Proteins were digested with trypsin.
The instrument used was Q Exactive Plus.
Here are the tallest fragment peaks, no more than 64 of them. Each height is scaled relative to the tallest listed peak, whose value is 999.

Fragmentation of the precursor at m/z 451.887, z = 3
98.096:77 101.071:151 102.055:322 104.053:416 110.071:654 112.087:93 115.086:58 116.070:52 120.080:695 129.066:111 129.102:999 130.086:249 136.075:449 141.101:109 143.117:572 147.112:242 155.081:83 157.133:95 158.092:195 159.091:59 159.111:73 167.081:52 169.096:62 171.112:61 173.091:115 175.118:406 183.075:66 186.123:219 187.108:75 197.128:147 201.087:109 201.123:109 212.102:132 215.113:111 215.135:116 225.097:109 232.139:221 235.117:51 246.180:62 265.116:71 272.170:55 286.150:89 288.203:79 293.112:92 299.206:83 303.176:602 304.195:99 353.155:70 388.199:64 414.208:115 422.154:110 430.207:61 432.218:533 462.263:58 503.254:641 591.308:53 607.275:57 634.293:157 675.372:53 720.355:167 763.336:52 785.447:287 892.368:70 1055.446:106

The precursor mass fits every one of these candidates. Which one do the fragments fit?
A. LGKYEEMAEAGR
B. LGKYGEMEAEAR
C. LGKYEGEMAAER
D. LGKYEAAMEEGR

A; LGKYEEMAEAGR. b and y ions that find a matching peak: 12 for A, 6 for B, 8 for C and 9 for D.

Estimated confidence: 0.99
Peak labels: y1 (175.12), y2 (232.14), y3 (303.18), y4 (432.22), y5 (503.25), y6 (634.29), y7 (763.34), y9 (1055.45), b2 (171.11), b3 (299.21), b5 (591.31), b6 (720.36), y1-NH3 (158.09), y2-NH3 (215.11), y3-NH3 (286.15), y4-H2O (414.21), b3-H2O²⁺ (141.10), a2 (143.12), int. AG-CO (101.07), int. AG (129.07), int. AE-CO (173.09), int. AE-H2O (183.08), int. GK (186.12), int. AE (201.09), int. YE-CO (265.12), int. YE (293.11), int. YEE (422.15), imm E (102.06), imm M (104.05), imm R-NH3 (112.09), imm Y (136.08)